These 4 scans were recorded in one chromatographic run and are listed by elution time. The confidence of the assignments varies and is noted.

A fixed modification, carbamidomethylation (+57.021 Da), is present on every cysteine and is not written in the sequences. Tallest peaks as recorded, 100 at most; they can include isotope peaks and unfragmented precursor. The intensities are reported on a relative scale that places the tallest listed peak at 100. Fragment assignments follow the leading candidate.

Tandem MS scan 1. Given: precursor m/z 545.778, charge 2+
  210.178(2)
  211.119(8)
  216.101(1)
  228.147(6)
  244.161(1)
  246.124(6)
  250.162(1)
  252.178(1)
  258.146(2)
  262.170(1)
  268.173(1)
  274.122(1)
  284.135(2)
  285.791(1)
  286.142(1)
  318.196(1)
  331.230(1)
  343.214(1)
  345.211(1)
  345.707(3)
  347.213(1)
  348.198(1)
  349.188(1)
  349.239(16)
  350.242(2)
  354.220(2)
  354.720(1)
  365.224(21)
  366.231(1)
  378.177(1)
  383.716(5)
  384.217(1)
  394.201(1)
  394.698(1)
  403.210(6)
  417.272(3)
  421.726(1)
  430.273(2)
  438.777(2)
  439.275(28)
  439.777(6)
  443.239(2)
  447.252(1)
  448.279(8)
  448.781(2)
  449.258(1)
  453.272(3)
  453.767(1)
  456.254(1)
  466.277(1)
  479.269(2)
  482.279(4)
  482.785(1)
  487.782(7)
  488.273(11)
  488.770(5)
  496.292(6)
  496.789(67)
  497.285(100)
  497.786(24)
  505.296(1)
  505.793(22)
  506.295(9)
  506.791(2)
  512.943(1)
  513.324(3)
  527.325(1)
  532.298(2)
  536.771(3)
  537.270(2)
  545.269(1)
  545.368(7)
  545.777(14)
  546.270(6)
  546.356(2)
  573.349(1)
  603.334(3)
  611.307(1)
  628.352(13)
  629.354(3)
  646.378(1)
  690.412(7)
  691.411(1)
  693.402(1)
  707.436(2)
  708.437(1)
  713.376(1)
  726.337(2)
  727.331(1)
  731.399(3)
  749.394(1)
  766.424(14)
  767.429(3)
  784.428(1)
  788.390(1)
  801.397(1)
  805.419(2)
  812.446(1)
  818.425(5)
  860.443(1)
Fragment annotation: y2 +SR(+6.02) at 268.17 | y3 +P at 365.22 | y6 +PR(+6.02)T(+79.97) at 805.42 | y6^2+ at 403.21 | y8^2+ +GL at 488.27 | b3 +DGL at 286.14 | b6 +PR(+6.02)T(+79.97) at 726.34 | y2-18 at 250.16 | y3-18 at 347.21 | y3-17 at 348.20 | y6-98 at 707.44 | y6-17 at 788.39 | y6-98^2+ at 354.22 | y6-18^2+ at 394.20 | y6-17^2+ at 394.70 | y8-98^2+ at 439.28 | y8-18^2+ at 479.27 | b6-98 at 628.35 | b8-98 at 812.45 | a3 at 258.15 | prec-98^2+ at 496.79 | prec-18^2+ at 536.77 | prec^2+ at 545.78 | y6-98^2+ isotope at 354.72 | y3 isotope at 366.23 | y8-98^2+ isotope at 439.78 | y8^2+ isotope at 488.77 | prec-18^2+ isotope at 537.27 | b6-98 isotope at 629.35 | y6-98 isotope at 708.44
Best candidate: DGLPR(+6.02)T(+79.97)PSR(+6.02)
Conf.: 0.25
Alternatives: another sequence or form (prob. 0.75)
Precursor neutral mass: 1089.541 Da

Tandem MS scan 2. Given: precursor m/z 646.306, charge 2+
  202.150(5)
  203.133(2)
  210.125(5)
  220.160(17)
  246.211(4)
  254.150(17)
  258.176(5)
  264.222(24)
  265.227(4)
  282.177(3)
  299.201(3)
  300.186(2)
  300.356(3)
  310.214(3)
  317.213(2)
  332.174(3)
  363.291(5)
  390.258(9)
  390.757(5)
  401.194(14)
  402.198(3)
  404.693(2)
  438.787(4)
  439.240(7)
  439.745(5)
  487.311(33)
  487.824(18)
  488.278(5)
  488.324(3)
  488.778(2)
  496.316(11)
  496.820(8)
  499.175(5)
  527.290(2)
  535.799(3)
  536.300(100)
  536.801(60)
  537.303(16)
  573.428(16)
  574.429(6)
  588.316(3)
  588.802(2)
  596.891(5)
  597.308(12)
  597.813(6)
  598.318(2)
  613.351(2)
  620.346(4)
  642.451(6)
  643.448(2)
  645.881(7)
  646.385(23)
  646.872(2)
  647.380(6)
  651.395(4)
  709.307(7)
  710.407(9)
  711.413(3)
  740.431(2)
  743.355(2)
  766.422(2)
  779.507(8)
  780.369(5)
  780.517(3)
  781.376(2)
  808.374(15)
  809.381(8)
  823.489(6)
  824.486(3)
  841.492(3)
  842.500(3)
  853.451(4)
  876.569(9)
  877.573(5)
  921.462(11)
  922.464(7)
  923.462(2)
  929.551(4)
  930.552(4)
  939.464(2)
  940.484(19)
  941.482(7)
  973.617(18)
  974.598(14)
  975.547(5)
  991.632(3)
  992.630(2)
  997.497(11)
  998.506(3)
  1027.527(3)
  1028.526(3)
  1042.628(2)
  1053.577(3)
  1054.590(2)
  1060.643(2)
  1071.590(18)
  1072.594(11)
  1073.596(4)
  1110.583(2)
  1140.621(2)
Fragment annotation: y5 at 651.40 | y6 +D at 766.42 | y7 +S at 853.45 | y8 +S at 940.48 | y9 +G at 997.50 | y10 +L at 1110.58 | b3-98 at 254.15 | prec-98^2+ at 597.31 | prec-98^2+ isotope at 597.81 | prec-98^2+ 2nd isotope at 598.32 | y8 isotope at 941.48 | y9 isotope at 998.51
Best candidate: T(+79.97)LGSSDTQQLR(+6.02)
Conf.: 0.90
From protein: BUD13 homolog (BUD13, Q9BRD0); Precursor neutral mass: 1290.597 Da

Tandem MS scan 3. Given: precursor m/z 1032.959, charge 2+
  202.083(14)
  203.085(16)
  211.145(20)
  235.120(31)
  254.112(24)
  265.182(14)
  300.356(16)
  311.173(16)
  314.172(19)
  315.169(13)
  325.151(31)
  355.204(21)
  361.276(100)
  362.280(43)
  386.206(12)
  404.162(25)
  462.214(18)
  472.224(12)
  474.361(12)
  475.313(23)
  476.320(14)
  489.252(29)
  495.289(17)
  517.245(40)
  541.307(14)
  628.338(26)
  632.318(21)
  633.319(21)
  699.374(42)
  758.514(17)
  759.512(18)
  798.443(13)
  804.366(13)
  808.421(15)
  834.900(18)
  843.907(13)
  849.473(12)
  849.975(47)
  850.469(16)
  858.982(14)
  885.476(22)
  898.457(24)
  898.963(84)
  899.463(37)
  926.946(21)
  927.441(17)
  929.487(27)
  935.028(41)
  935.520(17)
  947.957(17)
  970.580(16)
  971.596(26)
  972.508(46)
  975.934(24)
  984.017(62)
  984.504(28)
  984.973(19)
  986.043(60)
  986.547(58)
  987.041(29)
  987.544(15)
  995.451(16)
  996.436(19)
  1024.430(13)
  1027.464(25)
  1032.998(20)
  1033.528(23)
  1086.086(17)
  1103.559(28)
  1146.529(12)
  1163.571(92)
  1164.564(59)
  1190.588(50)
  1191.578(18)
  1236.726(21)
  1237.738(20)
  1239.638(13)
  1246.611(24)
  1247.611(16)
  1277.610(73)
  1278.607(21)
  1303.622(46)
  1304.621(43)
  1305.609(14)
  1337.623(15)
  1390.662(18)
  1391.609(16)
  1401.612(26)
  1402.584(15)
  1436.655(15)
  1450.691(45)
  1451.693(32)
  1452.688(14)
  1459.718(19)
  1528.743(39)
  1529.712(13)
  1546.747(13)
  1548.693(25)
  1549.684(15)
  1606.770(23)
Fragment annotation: y4 at 495.29 | y7 +NQA at 808.42 | y10 +PEE at 1163.57 | y12 +GT(+79.97) at 1401.61 | y13 +F at 1548.69 | b2 +MA at 203.09 | b4 +SN at 404.16 | b5 +I at 517.25 | y10-17 at 1146.53 | y11-98 at 1246.61 | y12-98 at 1303.62 | y13-98 at 1450.69 | b8-98 at 804.37 | a5 at 489.25 | prec-17^2+ at 1024.43 | y10 isotope at 1164.56 | y11-98 isotope at 1247.61 | y12-98 isotope at 1304.62 | y13-98 isotope at 1451.69 | y13-98 2nd isotope at 1452.69 | y13 isotope at 1549.68
Best candidate: MASNIFGT(+79.97)PEENQASWAK(+4.03)
Conf.: 0.99
From protein: Jupiter microtubule associated homolog 1 (JPT1, Q9UK76); Precursor neutral mass: 2063.903 Da

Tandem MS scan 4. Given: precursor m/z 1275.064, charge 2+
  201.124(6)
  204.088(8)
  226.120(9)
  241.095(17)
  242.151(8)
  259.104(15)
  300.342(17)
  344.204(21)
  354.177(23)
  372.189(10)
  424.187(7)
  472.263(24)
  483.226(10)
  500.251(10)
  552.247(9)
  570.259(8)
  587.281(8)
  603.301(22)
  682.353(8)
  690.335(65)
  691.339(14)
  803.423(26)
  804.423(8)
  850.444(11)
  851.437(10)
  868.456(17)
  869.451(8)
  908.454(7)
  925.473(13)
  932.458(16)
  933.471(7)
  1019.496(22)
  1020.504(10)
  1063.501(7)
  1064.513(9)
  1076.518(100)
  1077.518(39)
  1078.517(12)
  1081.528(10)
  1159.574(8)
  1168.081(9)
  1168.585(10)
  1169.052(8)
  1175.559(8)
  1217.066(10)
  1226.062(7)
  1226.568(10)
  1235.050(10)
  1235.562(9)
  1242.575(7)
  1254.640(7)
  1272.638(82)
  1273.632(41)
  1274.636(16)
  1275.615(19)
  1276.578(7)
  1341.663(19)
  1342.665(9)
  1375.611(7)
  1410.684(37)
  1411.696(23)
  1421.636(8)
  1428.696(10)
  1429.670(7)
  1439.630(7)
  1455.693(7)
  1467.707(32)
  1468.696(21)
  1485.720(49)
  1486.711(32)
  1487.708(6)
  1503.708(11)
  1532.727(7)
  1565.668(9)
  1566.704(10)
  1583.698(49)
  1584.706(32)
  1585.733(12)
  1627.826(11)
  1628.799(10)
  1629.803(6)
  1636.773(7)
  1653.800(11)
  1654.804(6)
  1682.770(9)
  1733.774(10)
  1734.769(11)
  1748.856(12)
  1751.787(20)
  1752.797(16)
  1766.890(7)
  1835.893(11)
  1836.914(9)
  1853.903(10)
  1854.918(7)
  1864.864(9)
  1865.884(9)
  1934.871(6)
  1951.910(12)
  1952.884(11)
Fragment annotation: y2 +YR(+6.02) at 344.20 | y3 +Q at 472.26 | y4 +M at 603.30 | y5 +S at 690.34 | y6 +I at 803.42 | y7 +E at 932.46 | y8 +S at 1019.50 | y9 +G at 1076.52 | y11 +PV at 1272.64 | y12 +S(+79.97) at 1439.63 | y14 +GS at 1583.70 | y15 +V at 1682.77 | b3 +NGS at 259.10 | b4 +L at 372.19 | b5 +Q at 500.25 | b6 +S at 587.28 | y11-18 at 1254.64 | y12-98 at 1341.66 | y12-18 at 1421.64 | y13-98 at 1428.70 | y14-98 at 1485.72 | y14-18 at 1565.67 | y16-98 at 1751.79 | y17-98 at 1864.86 | y18-98 at 1951.91 | y22-98^2+ at 1169.05 | b3-18 at 241.10 | b4-18 at 354.18 | b5-17 at 483.23 | b6-17 at 570.26 | b7-18 at 682.35 | b9-98 at 868.46 | b10-98 at 925.47 | b14-98 at 1375.61 | prec-98^2+ at 1226.06 | int(SL) at 201.12 | int(LQ) at 242.15 | y5 isotope at 691.34 | y6 isotope at 804.42 | y8 isotope at 1020.50 | y9 isotope at 1077.52 | y9 2nd isotope at 1078.52 | prec-98^2+ isotope at 1226.57 | y11 isotope at 1273.63 | y11 2nd isotope at 1274.64 | y12-98 isotope at 1342.67 | y14-98 isotope at 1486.71 | y14-98 2nd isotope at 1487.71 | y14 isotope at 1584.71 | y16-98 isotope at 1752.80
Best candidate: NGSLQSLS(+79.97)VGSS(+79.97)PVGSEISMQYR(+6.02)
Conf.: 0.98
From protein: Protein AF-10 (MLLT10, P55197); Precursor neutral mass: 2548.113 Da

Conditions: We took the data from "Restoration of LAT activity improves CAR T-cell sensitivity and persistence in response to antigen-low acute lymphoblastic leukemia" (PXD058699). Species of origin: Homo sapiens. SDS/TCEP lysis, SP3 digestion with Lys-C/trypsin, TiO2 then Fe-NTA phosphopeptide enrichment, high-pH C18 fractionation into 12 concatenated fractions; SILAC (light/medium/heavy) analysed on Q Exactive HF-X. Conditions of this sample: strain: Jurkat (CD22BBz CAR clone) co-incubated with NALM6; material: cells; time: 15 min co-incubation; extract: phosphopeptides (TiO2 and Fe-NTA enrichment); fraction: high pH fraction 11. The proteins had been digested by trypsin. Instrument: Q Exactive HF-X; fragmentation: HCD.